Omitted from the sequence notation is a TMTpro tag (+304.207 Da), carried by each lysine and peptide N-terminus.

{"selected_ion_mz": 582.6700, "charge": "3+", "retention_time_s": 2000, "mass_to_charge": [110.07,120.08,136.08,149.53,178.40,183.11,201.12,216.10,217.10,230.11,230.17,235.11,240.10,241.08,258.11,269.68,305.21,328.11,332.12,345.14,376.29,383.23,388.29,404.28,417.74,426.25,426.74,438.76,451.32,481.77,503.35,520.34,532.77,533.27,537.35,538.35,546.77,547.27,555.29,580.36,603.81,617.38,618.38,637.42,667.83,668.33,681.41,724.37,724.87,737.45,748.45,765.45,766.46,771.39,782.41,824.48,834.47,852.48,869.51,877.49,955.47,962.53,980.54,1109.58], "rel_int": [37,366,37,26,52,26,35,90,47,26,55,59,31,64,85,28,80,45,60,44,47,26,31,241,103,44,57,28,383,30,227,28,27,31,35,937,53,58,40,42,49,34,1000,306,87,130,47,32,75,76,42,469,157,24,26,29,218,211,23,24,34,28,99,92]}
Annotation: [(451.32, "y1"), (538.35, "y2"), (269.68, "y2^2"), (637.42, "y3"), (766.46, "y4"), (404.28, "b1"), (503.35, "b2"), (618.38, "b3"), (765.45, "b4"), (852.48, "b5"), (980.54, "b6"), (1109.58, "b7"), (520.34, "y2-18"), (748.45, "y4-18"), (877.49, "y5-17"), (438.76, "y5-18^2"), (834.47, "b5-18"), (962.53, "b6-18"), (376.29, "a1"), (737.45, "a4"), (824.48, "a5"), (216.10, "int. SQ"), (217.10, "int. FS-18"), (230.11, "int. QE-28"), (235.11, "int. FS"), (240.10, "int. QE-18"), (258.11, "int. QE"), (345.14, "int. SQE"), (120.08, "imm. F"), (305.21, "whole tag")]
Likeliest peptide: VVDFSQEVSK
Confidence: 99%
PTMs: only the fixed ones | Chemical formula: C66[13C]14H130N14[15N]4O24 | Theoretical neutral mass: 1744.9856 Da | Matched intensity: 78% | Protein match: Putative proline--tRNA ligase YHR020W (YHR020W, P38708) | Residues: 141-150 | Species: Saccharomyces cerevisiae | Observed mass: 1744.988 Da | Residues the ladder does not order: none

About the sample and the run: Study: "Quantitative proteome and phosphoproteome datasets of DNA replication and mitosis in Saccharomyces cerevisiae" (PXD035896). organism=Saccharomyces cerevisiae. Recorded for this sample: strain: W303; material: cells; genotype: wild type; medium: YEPD (yeast extract, peptone, glucose); method: TMT isobaric labelling. Proteolysis was carried out with trypsin. The peptide ions were fragmented by HCD.